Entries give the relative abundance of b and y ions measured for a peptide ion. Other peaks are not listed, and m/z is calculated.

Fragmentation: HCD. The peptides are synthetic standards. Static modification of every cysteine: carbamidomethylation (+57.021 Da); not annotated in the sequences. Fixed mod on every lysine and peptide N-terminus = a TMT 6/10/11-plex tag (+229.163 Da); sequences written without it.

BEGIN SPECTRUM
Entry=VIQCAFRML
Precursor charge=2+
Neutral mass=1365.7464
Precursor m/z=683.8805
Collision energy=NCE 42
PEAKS
132.102  4 <y1+>
263.142  12 <y2+>
329.239  100 <b1+>
419.243  14 <y3+>
442.323  62 <b2+>
552.813  27 <b7++>
566.312  12 <y4+>
570.381  75 <b3+>
637.349  12 <y5+>
730.412  50 <b4+>
797.380  22 <y6+>
801.449  50 <b5+>
925.438  40 <y7+>
948.517  19 <b6+>
1038.522  54 <y8+>
END SPECTRUM

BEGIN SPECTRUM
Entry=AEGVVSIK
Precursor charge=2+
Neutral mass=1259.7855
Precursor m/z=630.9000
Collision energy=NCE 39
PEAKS
301.207  62 <b1+>
376.276  100 <y1+>
430.250  58 <b2+>
487.271  41 <b3+>
489.360  26 <y2+>
576.392  59 <y3+>
586.340  62 <b4+>
675.460  33 <y4+>
685.408  39 <b5+>
772.440  29 <b6+>
774.529  6 <y5+>
831.550  22 <y6+>
885.524  9 <b7+>
960.593  14 <y7+>
END SPECTRUM

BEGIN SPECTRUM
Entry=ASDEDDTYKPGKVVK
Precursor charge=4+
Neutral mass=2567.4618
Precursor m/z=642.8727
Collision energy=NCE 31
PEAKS
301.207  4 <b1+>
376.276  11 <y1+>
475.344  3 <y2+>
481.672  3 <y7+++>
494.850  1 <y5++>
503.266  10 <b3+>
536.027  5 <y8+++>
543.376  36 <y6++>
569.709  100 <y9+++>
574.413  2 <y3+>
608.052  55 <y10+++>
646.394  6 <y11+++>
665.693  4 <b12+++>
689.408  17 <y12+++>
698.716  4 <b13+++>
722.005  3 <y7++>
731.738  2 <b14+++>
742.369  25 <b9++>
747.336  26 <b5+>
756.761  8 <y14+++>
862.363  43 <b6+>
963.410  3 <b7+>
1085.745  4 <y6+>
1126.474  2 <b8+>
END SPECTRUM

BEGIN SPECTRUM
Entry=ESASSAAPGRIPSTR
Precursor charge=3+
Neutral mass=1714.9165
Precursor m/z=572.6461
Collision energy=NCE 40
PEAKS
175.119  91 <y1+>
230.629  4 <y4++>
276.167  7 <y2+>
359.213  28 <b1+>
363.199  4 <y3+>
442.259  25 <y8++>
446.245  23 <b2+>
460.251  80 <y4+>
477.778  9 <y9++>
513.296  8 <y10++>
517.282  31 <b3+>
556.812  7 <y11++>
572.301  55 <b10++>
600.328  9 <y12++>
604.314  39 <b4+>
628.843  4 <b11++>
635.847  12 <y13++>
679.363  47 <y14++>
691.346  96 <b5+>
720.886  8 <b13++>
762.383  100 <b6+>
771.410  24 <b14++>
833.420  59 <b7+>
883.511  12 <y8+>
954.548  3 <y9+>
987.494  4 <b9+>
1025.585  3 <y10+>
1112.617  3 <y11+>
1199.649  1 <y12+>
1357.718  3 <y14+>
END SPECTRUM

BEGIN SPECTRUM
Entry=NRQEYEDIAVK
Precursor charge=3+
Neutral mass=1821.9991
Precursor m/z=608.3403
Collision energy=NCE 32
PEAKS
250.661  3 <b2++>
314.690  2 <b3++>
376.276  24 <y1+>
379.211  12 <b4++>
460.743  3 <b5++>
475.344  24 <y2+>
500.314  1 <b2+>
525.264  13 <b6++>
546.381  33 <y3+>
582.778  100 <b7++>
639.320  16 <b8++>
659.465  31 <y4+>
674.838  20 <b9++>
724.373  6 <b10++>
740.404  8 <y10++>
757.415  1 <b4+>
774.492  8 <y5+>
1049.521  1 <b6+>
1066.598  3 <y7+>
1164.548  5 <b7+>
1277.632  1 <b8+>
1348.669  1 <b9+>
1447.738  1 <b10+>
END SPECTRUM

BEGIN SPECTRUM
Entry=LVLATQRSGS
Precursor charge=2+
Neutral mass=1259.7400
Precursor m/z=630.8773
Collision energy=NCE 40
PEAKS
106.050  4 <y1+>
163.071  7 <y2+>
250.103  2 <y3+>
343.254  100 <b1+>
406.204  9 <y4+>
442.323  80 <b2+>
506.329  19 <b7++>
534.263  9 <y5+>
549.845  2 <b8++>
555.407  71 <b3+>
578.356  7 <b9++>
626.444  65 <b4+>
635.311  12 <y6+>
706.348  21 <y7+>
727.492  23 <b5+>
819.432  34 <y8+>
855.550  10 <b6+>
918.500  36 <y9+>
END SPECTRUM

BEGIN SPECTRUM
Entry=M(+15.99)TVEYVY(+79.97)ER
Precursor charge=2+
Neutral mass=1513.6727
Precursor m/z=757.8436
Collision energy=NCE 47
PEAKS
175.119  100 <y1+>
304.162  16 <y2+>
377.206  5 <b1+>
478.253  5 <b2+>
547.191  12 <y3+>
577.322  2 <b3+>
646.260  9 <y4+>
706.364  8 <b4+>
809.323  23 <y5+>
869.428  3 <b5+>
938.366  5 <y6+>
1037.434  35 <y7+>
1138.482  7 <y8+>
END SPECTRUM

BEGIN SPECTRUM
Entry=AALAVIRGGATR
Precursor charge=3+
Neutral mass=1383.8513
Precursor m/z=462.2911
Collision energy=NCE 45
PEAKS
175.119  66 <y1+>
276.167  4 <y2+>
301.207  35 <b1+>
309.178  3 <y6++>
347.204  3 <y3+>
365.720  2 <y7++>
372.244  80 <b2+>
404.225  6 <y4+>
415.254  1 <y8++>
450.772  2 <y9++>
461.247  44 <y5+>
462.813  2 <b7++>
485.328  100 <b3+>
507.314  2 <y10++>
519.835  5 <b9++>
542.833  4 <y11++>
556.366  98 <b4+>
617.348  1 <y6+>
655.434  22 <b5+>
730.432  2 <y7+>
768.518  3 <b6+>
END SPECTRUM

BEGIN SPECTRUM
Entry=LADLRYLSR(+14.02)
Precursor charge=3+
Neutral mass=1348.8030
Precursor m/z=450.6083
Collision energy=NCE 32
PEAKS
189.135  2 <y1+>
276.167  1 <y2+>
343.254  2 <b1+>
389.251  2 <y3+>
399.755  1 <b5++>
411.253  100 <y6++>
414.291  3 <b2+>
529.318  43 <b3+>
552.314  5 <y4+>
END SPECTRUM

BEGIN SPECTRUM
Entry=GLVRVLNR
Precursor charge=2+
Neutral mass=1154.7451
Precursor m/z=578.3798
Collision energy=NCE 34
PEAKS
175.119  100 <y1+>
287.192  33 <b1+>
289.162  10 <y2+>
328.226  30 <b4++>
377.760  5 <b5++>
400.276  72 <b2+>
402.246  12 <y3+>
434.303  10 <b6++>
491.324  14 <b7++>
499.344  51 <b3+>
501.314  22 <y4+>
END SPECTRUM

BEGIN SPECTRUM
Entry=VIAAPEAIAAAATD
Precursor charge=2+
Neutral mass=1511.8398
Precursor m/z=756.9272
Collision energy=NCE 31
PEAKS
235.092  15 <y2+>
306.130  2 <y3+>
329.239  5 <b1+>
377.167  2 <y4+>
442.323  7 <b2+>
448.204  2 <y5+>
513.360  10 <b3+>
584.397  56 <b4+>
810.492  20 <b6+>
881.529  100 <b7+>
994.613  27 <b8+>
1065.651  20 <b9+>
1136.688  17 <b10+>
1207.725  10 <b11+>
END SPECTRUM

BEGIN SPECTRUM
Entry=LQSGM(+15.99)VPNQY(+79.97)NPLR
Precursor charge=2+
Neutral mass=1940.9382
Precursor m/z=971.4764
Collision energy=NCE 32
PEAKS
175.119  39 <y1+>
288.203  4 <y2+>
343.254  59 <b1+>
385.256  30 <y3+>
471.313  46 <b2+>
499.299  8 <y4+>
558.345  21 <b3+>
615.366  17 <b4+>
742.328  6 <y5+>
762.402  23 <b5+>
861.470  54 <b6+>
870.387  6 <y6+>
984.430  6 <y7+>
1081.483  100 <y8+>
1180.551  13 <y9+>
1200.624  3 <b9+>
1384.608  6 <y11+>
1471.640  8 <y12+>
1557.697  6 <b11+>
1767.834  5 <b13+>
END SPECTRUM